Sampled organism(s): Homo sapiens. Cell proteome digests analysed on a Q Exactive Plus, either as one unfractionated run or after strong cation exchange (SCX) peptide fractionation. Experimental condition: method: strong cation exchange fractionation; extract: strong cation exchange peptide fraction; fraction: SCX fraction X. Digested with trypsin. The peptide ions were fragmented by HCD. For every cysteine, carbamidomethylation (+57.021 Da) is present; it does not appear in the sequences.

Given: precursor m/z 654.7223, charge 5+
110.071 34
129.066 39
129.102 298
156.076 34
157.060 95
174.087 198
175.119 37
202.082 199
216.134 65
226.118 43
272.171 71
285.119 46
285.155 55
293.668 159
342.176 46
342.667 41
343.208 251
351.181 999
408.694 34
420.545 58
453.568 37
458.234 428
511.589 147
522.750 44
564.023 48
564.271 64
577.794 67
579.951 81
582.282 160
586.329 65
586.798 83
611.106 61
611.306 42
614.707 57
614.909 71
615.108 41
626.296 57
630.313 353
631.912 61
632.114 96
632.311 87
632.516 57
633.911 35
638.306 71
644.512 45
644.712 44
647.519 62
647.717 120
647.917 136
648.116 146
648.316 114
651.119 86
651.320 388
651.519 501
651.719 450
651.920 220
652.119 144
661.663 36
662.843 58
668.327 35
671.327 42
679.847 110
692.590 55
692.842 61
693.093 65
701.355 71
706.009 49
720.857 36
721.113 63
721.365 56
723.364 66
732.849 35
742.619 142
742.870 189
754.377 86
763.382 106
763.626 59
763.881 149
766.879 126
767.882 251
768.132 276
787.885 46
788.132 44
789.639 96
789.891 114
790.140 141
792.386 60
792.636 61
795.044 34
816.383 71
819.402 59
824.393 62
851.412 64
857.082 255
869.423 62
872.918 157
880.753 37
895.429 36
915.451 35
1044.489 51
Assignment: NSTSLKEKEHNKEPDSSVSKEVDDKDAPR, almost certain, 99%
PTMs: none; Chemical formula: C134H221N41O54; Theoretical neutral mass: 3268.5808 Da; Cleavages seen: 19 of 28; Stretches of unproven order: T3-H10, N11-E13
Peak annotations: immonium H (110.071), a2+ (174.087), y1+ (175.119), b2+ (202.082), int SK (216.134), y2+ (272.171), b3-H2O+ (285.119), y5-NH3++ (285.155), y5++ (293.668), y6-H2O++ (342.176), y6-NH3++ (342.667), y3+ (343.208), y6++ (351.181), y7++ (408.694), y11+++ (420.545), y12+++ (453.568), y4+ (458.234), y14+++ (511.589), y9++ (522.750), b10++ (577.794), b15+++ (579.951), y16+++ (582.282), y5+ (586.329), y10++ (586.798), b11-NH3++ (626.296), y11++ (630.313), y28^5 (631.912), y28^5 M+1 (632.114), y28^5 M+2 (632.311), y28^5 M+3 (632.516), parent-H2O^5 (651.119), parent-NH3^5 (651.320), parent-NH3^5 M+1 (651.519), parent-NH3^5 M+2 (651.719), parent-NH3^5 M+3 (651.920), y12++ (679.847), y6+ (701.355), y19+++ (706.009), y13++ (723.364), b13-H2O++ (754.377), b13++ (763.382), b13++ M+1 (763.881), y14++ (766.879), y7+ (816.383), y15++ (824.393), b23+++ (857.082), b15++ (869.423), y16++ (872.918), b24+++ (895.429), y8+ (915.451), y9+ (1044.489)